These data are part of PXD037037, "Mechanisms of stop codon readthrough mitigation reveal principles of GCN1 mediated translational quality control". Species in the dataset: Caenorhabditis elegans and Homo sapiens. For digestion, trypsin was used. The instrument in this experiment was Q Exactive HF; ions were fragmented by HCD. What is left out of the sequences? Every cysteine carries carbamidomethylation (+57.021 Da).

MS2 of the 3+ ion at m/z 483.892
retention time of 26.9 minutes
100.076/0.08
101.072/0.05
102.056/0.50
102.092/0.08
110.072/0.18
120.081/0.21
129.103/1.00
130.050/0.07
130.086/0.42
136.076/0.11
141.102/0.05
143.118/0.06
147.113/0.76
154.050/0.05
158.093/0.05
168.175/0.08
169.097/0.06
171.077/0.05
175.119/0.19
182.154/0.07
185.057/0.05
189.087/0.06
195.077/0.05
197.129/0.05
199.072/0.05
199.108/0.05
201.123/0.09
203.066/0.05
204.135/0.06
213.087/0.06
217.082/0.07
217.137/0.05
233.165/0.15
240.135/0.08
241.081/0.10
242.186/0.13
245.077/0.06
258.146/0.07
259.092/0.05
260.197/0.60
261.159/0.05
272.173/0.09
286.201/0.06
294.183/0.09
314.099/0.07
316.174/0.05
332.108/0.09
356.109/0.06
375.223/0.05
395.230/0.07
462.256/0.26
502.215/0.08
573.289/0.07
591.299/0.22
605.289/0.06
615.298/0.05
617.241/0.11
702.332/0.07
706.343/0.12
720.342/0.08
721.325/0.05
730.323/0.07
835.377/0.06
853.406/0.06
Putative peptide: IKEEDDEESDIK (99%)
Mods: none
Elemental formula: C59H96N14O28
Explained intensity: 56%
Bond coverage: 8 of 11
Protein's organism: Caenorhabditis elegans
Observed mass: 1448.654 Da
Ion assignments:
100.076/0.08 (?)
101.072/0.05 (?)
102.056/0.50 (imm E)
102.092/0.08 (?)
110.072/0.18 (?)
120.081/0.21 (?)
129.103/1.00 (y1-18)
130.050/0.07 (?)
130.086/0.42 (y1-17)
136.076/0.11 (?)
141.102/0.05 (?)
143.118/0.06 (?)
147.113/0.76 (y1)
154.050/0.05 (?)
158.093/0.05 (?)
168.175/0.08 (?)
169.097/0.06 (?)
171.077/0.05 (?)
175.119/0.19 (?)
182.154/0.07 (?)
185.057/0.05 (?)
189.087/0.06 (?)
195.077/0.05 (?)
197.129/0.05 (?)
199.072/0.05 (?)
199.108/0.05 (?)
201.123/0.09 (?)
203.066/0.05 (?)
204.135/0.06 (?)
213.087/0.06 (?)
217.082/0.07 (?)
217.137/0.05 (?)
233.165/0.15 (?)
240.135/0.08 (?)
241.081/0.10 (?)
242.186/0.13 (b2)
245.077/0.06 (?)
258.146/0.07 (?)
259.092/0.05 (?)
260.197/0.60 (y2)
261.159/0.05 (?)
272.173/0.09 (?)
286.201/0.06 (?)
294.183/0.09 (?)
314.099/0.07 (ESD-18 internal)
316.174/0.05 (?)
332.108/0.09 (ESD internal)
356.109/0.06 (?)
375.223/0.05 (y3)
395.230/0.07 (?)
462.256/0.26 (y4)
502.215/0.08 (KEED internal)
573.289/0.07 (y5-18)
591.299/0.22 (y5)
605.289/0.06 (?)
615.298/0.05 (b5)
617.241/0.11 (?)
702.332/0.07 (y6-18)
706.343/0.12 (?)
720.342/0.08 (y6)
721.325/0.05 (?)
730.323/0.07 (b6)
835.377/0.06 (?)
853.406/0.06 (?)